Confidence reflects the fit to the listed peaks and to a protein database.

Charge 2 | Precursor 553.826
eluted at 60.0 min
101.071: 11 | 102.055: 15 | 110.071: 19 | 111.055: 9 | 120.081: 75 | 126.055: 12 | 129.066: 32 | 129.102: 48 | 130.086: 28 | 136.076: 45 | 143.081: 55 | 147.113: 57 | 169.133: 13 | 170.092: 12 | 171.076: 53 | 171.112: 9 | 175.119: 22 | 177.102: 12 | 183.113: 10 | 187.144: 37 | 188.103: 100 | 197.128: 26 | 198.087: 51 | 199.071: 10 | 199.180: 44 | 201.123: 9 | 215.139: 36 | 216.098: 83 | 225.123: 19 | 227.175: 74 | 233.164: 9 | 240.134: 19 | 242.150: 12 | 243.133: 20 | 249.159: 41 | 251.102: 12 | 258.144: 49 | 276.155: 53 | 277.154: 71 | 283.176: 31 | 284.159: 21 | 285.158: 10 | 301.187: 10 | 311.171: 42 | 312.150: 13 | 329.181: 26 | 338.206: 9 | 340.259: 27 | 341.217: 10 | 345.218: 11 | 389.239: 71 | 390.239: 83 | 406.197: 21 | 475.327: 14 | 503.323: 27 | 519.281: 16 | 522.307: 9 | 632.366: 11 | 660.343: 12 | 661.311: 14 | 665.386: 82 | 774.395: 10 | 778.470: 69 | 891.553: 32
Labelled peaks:
mz,ion
188.10,a2
216.10,b2
665.39,y5
778.47,y6
147.11,y1
198.09,b2-H2O
129.10,y1-H2O
136.08,Imm-Y
311.17,b3-H2O
891.55,y7
130.09,y1-NH3
340.26,LLL internal
329.18,b3
406.20,ELY internal
519.28,LELY internal
102.06,Imm-E
341.22,NLL internal
199.07,b2-NH3
301.19,a3
Match: TNLLLELYK
Assignment confidence: confident, 99%
Modified residues: none; Molecular formula: C52H87N11O15; Monoisotopic mass: 1105.6383 Da; Cleavages seen: 4 of 8; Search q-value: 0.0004; Taxon: Drosophila melanogaster

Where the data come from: Sample species: Drosophila melanogaster. The enzyme used for digestion was trypsin. Setup: Q Exactive, HCD.